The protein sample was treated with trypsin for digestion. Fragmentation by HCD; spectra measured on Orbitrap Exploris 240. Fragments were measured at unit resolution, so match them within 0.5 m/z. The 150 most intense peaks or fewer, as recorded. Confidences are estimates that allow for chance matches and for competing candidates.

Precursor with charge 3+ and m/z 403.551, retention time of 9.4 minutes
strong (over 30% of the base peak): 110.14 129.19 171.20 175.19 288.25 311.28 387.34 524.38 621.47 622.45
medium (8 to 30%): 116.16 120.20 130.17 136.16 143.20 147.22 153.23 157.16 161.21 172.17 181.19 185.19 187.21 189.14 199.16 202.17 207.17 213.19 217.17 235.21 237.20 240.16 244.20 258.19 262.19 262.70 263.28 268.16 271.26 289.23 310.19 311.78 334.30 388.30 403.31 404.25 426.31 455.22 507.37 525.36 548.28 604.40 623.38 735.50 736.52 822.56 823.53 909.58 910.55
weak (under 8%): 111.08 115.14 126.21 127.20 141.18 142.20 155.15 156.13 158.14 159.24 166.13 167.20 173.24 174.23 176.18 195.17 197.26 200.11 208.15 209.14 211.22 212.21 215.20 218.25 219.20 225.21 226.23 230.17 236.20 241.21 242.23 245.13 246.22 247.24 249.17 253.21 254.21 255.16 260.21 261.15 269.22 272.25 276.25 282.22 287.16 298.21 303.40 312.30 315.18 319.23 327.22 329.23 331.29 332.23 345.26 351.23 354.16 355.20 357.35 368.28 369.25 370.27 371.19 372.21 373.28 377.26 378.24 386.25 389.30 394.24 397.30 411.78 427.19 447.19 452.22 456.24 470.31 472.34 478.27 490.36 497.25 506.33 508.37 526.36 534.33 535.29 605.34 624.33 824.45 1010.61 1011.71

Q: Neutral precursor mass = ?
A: The calculation (m/z − 1.00728) × 3 returns 1207.631 Da.

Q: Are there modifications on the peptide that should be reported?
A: No, none to report.

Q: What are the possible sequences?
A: TPTSSNPHVLR - secure, 99%

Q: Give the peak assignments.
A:
- imm H, 110.14
- y1-H2O, 157.16
- a2, 171.20
- y1, 175.19
- b2-H2O, 181.19
- b2, 199.16
- y4²⁺, 262.70
- y2-NH3, 271.26
- b3-H2O, 282.22
- y2, 288.25
- y5²⁺, 311.28
- b7-H2O²⁺, 334.30
- y3, 387.34
- y3+i, 388.30
- y8²⁺, 455.22
- y4-NH3, 507.37
- y4-NH3+i, 508.37
- y4, 524.38
- y4+i, 525.36
- y5-NH3, 604.40
- y5-NH3+i, 605.34
- y5, 621.47
- y5+i, 622.45
- y6, 735.50
- y6+i, 736.52
- y7, 822.56
- y7+i, 823.53
- y8, 909.58
- y8+i, 910.55
- y9, 1010.61
- y9+i, 1011.71